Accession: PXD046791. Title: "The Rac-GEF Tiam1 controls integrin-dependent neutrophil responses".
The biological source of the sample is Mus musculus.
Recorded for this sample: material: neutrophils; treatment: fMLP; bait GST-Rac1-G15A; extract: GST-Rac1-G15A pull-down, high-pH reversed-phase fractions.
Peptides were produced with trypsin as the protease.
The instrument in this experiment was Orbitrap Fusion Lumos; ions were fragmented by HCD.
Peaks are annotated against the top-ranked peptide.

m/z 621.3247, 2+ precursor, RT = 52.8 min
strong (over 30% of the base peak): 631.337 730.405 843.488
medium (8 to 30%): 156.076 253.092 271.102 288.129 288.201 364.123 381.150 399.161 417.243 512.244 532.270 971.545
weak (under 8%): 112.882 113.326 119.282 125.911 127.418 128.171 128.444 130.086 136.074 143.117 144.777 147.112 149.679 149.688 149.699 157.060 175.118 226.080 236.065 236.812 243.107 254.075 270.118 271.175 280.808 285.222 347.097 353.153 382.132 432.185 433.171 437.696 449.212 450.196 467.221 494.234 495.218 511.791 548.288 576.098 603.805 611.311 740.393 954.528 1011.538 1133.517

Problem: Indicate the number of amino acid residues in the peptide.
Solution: Residue count: 10.

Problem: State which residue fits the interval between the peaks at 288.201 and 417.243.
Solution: A gap of 129.042 fits glutamate (E), residue mass 129.043.

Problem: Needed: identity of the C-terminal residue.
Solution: Arginine, written R.

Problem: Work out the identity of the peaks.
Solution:
  175.118 y1
  288.201 y2
  417.243 y3
  532.270 y4
  631.337 y5
  730.405 y6
  843.488 y7
  971.545 y8
  157.060 b1
  271.102 b2
  399.161 b3
  512.244 b4
  611.311 b5
  271.175 y2-NH3
  954.528 y8-NH3
  253.092 b2-H2O
  254.075 b2-NH3
  381.150 b3-H2O
  382.132 b3-NH3
  494.234 b4-H2O
  495.218 b4-NH3
  243.107 a2

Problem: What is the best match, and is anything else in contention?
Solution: [Formyl]-QNQIVVDEIR - 85%